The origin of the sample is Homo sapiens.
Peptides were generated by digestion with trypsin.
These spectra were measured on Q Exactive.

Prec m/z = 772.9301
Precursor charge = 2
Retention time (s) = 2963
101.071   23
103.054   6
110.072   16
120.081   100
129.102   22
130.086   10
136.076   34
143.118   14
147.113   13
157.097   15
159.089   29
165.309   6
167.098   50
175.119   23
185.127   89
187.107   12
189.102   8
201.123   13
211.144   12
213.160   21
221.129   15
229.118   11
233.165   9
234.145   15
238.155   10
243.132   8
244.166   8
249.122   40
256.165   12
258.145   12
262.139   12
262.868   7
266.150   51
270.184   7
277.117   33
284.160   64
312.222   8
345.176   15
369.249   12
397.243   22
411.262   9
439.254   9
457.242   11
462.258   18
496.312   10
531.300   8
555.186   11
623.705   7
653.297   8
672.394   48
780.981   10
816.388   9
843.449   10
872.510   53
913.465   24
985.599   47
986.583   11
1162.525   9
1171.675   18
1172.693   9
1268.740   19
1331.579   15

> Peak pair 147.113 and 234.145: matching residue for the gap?
Gap: 87.032 | Match: serine (S) | Residue mass: 87.032

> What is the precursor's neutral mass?
A neutral mass of 1543.846 Da follows from (m/z − 1.00728) × 2.

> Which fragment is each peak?
120.081 F immonium | 129.102 y1-H2O | 130.086 y1-NH3 | 147.113 y1 | 234.145 y2 | 249.122 a2 | 266.150 int(PSV-H2O) | 277.117 b2 | 284.160 int(PSV) | 345.176 y3-H2O | 397.243 int(PSVI) | 411.262 int(IVTP) | 439.254 int(PLVE) | 462.258 y4 | 496.312 int(PSVIV) | 672.394 y6 | 872.510 y8 | 985.599 y9 | 1171.675 y11 | 1268.740 y12

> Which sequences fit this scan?
FEPSVIVTPLVESK
Confidence: 99%

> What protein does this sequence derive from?
CASP8-associated protein 2 (CASP8AP2, Q9UKL3), residues 786 to 799.

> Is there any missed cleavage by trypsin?
Zero missed sites.

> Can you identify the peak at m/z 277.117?
That peak, m/z 277.117, is b2: the first 2 residues (FE), charge 1+.

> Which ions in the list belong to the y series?
y1, y2, y4, y6, y8, y9, y11 and y12.